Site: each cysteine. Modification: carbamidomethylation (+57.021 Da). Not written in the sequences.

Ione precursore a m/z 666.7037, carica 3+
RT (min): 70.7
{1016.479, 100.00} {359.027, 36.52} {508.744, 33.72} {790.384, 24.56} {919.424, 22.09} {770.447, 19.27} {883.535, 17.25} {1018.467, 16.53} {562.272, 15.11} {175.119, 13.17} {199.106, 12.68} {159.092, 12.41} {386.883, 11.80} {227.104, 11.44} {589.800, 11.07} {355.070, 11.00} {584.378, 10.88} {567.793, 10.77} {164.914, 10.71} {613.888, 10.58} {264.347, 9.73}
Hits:
  KLGATIWLVPEDICQVR [high, 90%]
Calculated mass: 1997.0768 Da
Share of listed intensity explained: 64%
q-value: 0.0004
Protein's organism: Aspergillus brasiliensis
What each peak is: {"y1 +R": 175.119, "y4 +CQV": 562.272, "y6 +DI": 790.384, "y7 +E": 919.424, "y8 +P": 1016.479, "y8²⁺": 508.744, "b6": 584.378, "b7 +W": 770.447, "b8 +L": 883.535, "imm. W": 159.092}

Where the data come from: The material is from Aspergillus brasiliensis CBS 101740. Peptides were produced with trypsin as the protease. Note that the instrument was Q Exactive HF.